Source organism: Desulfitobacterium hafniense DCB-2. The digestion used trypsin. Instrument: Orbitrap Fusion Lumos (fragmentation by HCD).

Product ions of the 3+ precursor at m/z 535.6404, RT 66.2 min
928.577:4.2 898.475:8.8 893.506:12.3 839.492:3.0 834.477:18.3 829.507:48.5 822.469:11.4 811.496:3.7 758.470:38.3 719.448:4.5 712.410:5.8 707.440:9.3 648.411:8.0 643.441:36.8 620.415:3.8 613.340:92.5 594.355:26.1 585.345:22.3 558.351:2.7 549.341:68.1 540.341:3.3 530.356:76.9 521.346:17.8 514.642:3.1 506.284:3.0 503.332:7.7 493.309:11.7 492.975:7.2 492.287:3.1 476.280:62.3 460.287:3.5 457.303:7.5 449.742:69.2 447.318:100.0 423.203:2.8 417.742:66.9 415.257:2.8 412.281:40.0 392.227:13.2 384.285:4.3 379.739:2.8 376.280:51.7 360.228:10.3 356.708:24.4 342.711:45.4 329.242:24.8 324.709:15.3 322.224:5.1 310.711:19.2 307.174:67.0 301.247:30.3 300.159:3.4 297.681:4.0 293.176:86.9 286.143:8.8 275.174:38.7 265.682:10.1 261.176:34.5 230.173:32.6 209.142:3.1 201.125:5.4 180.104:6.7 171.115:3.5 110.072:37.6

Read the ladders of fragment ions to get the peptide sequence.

Precursor m/z 535.6404 at 3+ works out to 1603.899 Da neutral mass.

y series read C-terminus first; origin at water plus a proton (19.018):
y1 376.280: +357.262 = K(+229.16)
y2 447.318: +71.038 = A
y3 594.355: +147.037 = M(+15.99)
y4 707.440: +113.085 = L/I
y5 822.469: +115.029 = D
y6 893.506: +71.037 = A
Beyond the last y ion, up to the whole peptide (MH+): 711.40 = residues left unassigned

b fragments, read from the N-terminus, starting with one proton (1.007):
b1 329.242: +328.235 = V with the terminal +229.16
b2 476.280: +147.038 = M(+15.99)
b3 613.340: +137.060 = H
b4 712.410: +99.070 = V
b ion 898.475: +186.065 = a gap that fits W, or A + D, or E + G (order open)

So the match is (+229.16)-VM(+15.99)HVADLM(+15.99)AK(+229.16), and its mass works out to 1603.883 Da. The masses do not tell L from I, so that choice is not read from the ladders.

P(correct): 0.99
Fragment ions:
ion	m/z
imm. H	110.072
internal VA	171.115
tag ion	230.173
y3-CH4SO^2	265.682
internal VAD	286.143
y3^2	297.681
internal ADL	300.159
a1	301.247
b3^2	307.174
b1	329.242
b4^2	356.708
y1	376.280
b5^2	392.227
b2-CH4SO	412.281
internal HVAD	423.203
y2	447.318
b6^2	449.742
b2	476.280
b7^2	506.284
y3-CH4SO	530.356
b3-CH4SO	549.341
a3	585.345
y3	594.355
b3	613.340
y4-CH4SO	643.441
b4-CH4SO	648.411
y4	707.440
b4	712.410
b5-CH4SO	719.448
y5-CH4SO	758.470
y5	822.469
y6-CH4SO	829.507
b6-CH4SO	834.477
y6	893.506
b6	898.475
y7-CH4SO	928.577